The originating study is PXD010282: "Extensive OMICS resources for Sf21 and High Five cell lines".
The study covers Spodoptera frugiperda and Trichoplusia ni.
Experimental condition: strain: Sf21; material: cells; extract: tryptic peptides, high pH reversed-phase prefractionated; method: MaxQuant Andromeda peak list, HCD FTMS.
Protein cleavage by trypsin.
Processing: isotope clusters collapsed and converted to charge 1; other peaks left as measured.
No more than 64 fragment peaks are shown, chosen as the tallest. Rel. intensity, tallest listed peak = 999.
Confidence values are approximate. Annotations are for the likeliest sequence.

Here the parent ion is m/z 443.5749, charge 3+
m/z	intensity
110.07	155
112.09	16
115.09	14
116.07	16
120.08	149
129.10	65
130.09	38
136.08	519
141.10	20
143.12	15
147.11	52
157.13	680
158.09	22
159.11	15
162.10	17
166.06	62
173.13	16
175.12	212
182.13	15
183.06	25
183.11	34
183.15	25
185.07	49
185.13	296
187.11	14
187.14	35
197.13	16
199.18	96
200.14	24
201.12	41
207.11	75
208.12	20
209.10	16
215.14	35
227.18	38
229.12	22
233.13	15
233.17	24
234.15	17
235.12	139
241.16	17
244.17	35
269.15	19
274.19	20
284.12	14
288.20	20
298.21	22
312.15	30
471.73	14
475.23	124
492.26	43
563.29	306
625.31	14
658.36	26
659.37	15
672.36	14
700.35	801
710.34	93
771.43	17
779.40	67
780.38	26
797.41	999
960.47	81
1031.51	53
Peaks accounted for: 175.12 is y1, 274.19 is y2, 492.26 is y3, 563.29 is y4, 700.35 is y5, 797.41 is y6, 960.47 is y7, 1031.51 is y8, 185.13 is b2, 298.21 is b3, 158.09 is y1-NH3, 475.23 is y3-NH3, 780.38 is y6-NH3, 157.13 is a2, 199.18 is internal LL-CO, 209.10 is internal HA, 227.18 is internal LL, 235.12 is internal PH, 110.07 is Imm-H, 112.09 is Imm-R-NH3, 136.08 is Imm-Y
Peptide call: ALLAYPHAW(diox)VR (confidence 90%)
Formula: C63H93N17O15; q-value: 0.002; Observed mass: 1327.703 Da; Stretches of unproven order: A1-L2